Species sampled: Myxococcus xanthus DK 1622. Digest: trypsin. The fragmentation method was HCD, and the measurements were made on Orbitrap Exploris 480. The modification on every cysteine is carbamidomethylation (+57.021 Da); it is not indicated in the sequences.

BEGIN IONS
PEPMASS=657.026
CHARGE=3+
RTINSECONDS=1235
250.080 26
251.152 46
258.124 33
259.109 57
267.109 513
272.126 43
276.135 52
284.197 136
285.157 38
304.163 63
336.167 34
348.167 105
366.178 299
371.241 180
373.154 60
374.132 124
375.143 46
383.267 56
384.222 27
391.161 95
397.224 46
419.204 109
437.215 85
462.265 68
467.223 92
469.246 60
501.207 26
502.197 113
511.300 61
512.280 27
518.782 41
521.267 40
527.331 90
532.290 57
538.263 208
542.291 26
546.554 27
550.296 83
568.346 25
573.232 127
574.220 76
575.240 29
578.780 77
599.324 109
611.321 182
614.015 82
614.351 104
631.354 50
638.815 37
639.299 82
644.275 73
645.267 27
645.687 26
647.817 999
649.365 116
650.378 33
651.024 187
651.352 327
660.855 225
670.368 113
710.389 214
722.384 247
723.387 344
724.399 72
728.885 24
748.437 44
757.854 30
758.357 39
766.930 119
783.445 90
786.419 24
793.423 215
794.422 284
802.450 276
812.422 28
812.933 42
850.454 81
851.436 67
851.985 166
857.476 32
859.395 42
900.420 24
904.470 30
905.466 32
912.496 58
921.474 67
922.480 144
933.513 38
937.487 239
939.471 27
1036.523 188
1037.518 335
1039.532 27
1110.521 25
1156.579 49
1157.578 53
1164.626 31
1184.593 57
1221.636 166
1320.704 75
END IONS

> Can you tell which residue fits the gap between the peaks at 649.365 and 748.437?
The distance between the peaks is 99.072, which fits the residue mass of valine (V), 99.068.

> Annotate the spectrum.
y3 +PVR at 371.241 | y5 +GV at 527.331 | y7²⁺ +HE at 397.224 | y8 +G at 850.454 | y9 +S at 937.487 | y9²⁺ at 469.246 | y10²⁺ +V at 518.782 | y12 +GQ at 1221.636 | y12²⁺ at 611.321 | y13 +V at 1320.704 | y13²⁺ at 660.855 | y14²⁺ +V at 710.389 | y15²⁺ +L at 766.930 | y16²⁺ +A at 802.450 | y17²⁺ +V at 851.985 | y18³⁺ +H at 614.015 | b2 +EH at 267.109 | b3 +V at 366.178 | b4 +A at 437.215 | b5 +L at 550.296 | b6 +V at 649.365 | b7 +V at 748.437 | b9 +GQ at 933.513 | b3-H2O at 348.167 | b4-H2O at 419.204 | b5-H2O at 532.290 | b6-H2O at 631.354 | p-H2O³⁺ at 651.024 | p-NH3³⁺ at 651.352 | internal VAL at 284.197 | internal VGQ at 285.157 | internal VALV at 383.267 | internal VVGQ at 384.222 | y18³⁺ isotope at 614.351

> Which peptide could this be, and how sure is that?
EHVALVVGQVSGHEGVPVR
Reliability: very strong, 99%
Probably co-isolated: QFDQAALAYER, charge 2, m/z 656.32; its peaks: b2 at 276.135 | y2 at 304.163 | b3 at 391.161 | y3 at 467.223 | y4 at 538.263 | y6 at 722.384 | y7 at 793.423 | y8 at 921.474